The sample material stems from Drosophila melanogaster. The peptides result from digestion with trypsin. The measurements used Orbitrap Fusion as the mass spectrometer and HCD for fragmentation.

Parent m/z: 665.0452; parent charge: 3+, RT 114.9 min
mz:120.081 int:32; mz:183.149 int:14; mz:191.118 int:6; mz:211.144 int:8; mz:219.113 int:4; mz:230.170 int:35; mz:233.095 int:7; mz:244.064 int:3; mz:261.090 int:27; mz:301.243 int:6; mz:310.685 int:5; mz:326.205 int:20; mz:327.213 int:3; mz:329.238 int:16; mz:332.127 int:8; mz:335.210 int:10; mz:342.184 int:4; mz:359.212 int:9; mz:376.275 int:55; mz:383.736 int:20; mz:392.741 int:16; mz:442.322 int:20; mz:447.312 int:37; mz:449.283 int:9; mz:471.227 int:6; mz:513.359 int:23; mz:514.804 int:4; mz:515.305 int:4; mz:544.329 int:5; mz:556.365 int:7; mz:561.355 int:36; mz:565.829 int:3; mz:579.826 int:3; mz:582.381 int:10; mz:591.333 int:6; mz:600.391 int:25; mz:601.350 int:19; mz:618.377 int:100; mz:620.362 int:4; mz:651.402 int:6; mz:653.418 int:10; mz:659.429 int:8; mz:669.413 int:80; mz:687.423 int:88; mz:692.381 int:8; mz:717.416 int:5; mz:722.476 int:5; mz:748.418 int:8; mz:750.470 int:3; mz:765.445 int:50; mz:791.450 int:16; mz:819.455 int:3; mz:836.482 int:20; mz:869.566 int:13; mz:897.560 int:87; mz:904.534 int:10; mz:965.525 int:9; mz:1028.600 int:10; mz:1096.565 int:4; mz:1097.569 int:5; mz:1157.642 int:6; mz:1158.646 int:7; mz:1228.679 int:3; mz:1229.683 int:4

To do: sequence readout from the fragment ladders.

At charge 3+, a precursor m/z of 665.0452 gives a neutral mass of 1992.114 Da.

y series, read from the C-terminus, starting from water plus a proton (19.018):
y1 376.275: +357.257 = K(+229.16)
y2 447.312: +71.037 = A
y3 561.355: +114.043 = N
y4 618.377: +57.022 = G
y5 765.445: +147.068 = F
y6 836.482: +71.037 = A
y7 965.525: +129.043 = E
y8 1096.565: +131.040 = M
Interval from the last y ion to the full peptide (MH+): 896.56 = an unassigned stretch

b series read N-terminus first; origin at a proton (1.007):
b1 329.238: +328.231 = V with the terminal +229.16
b2 442.322: +113.084 = L/I
b3 513.359: +71.037 = A
b4 600.391: +87.032 = S
b5 687.423: +87.032 = S
b7 897.560: +210.137 = possibly L/I + P (order not shown)
b8 1028.600: +131.040 = M
b9 1157.642: +129.042 = E
b10 1228.679: +71.037 = A

These steps get as far as [+229.1629]-VLASS<gap 210.137>MEAFGNAK[+229.1629], leaving the gaps open. Leu and Ile weigh the same, so both are written L.

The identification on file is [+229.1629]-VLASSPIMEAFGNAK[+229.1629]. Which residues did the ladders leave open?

210.137: PI, 210.137 by calculation
Whole peptide: calculated 1992.112 Da, measured 1992.114.

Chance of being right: 0.99
Explained peaks: 618.377 y4+; 687.423 b5+; 897.560 b7+; 669.413 b5-H2O+; 376.275 y1+; 765.445 y5+; 447.312 y2+; 561.355 y3+; 230.170 cleaved tag; 120.081 imm F; 261.090 int. ME; 600.391 b4+; 513.359 b3+; 442.322 b2+; 836.482 y6+; 601.350 y4-NH3+; 329.238 b1+; 183.149 int. PI-CO; 869.566 a7+; 582.381 b4-H2O+; 1028.600 b8+; 965.525 y7+; 748.418 y5-NH3+; 332.127 int. MEA; 659.429 a5+; 211.144 int. PI; 1158.646 b9+ 13C; 233.095 int. ME-CO; 471.227 int. PIME; 1157.642 b9+; 301.243 a1+; 191.118 int. AF-CO; 1097.569 y8+ 13C; 544.329 y3-NH3+; 1096.565 y8+; 342.184 int. PIM; 1229.683 b10+ 13C; 219.113 int. AF; 819.455 y6-NH3+; 1228.679 b10+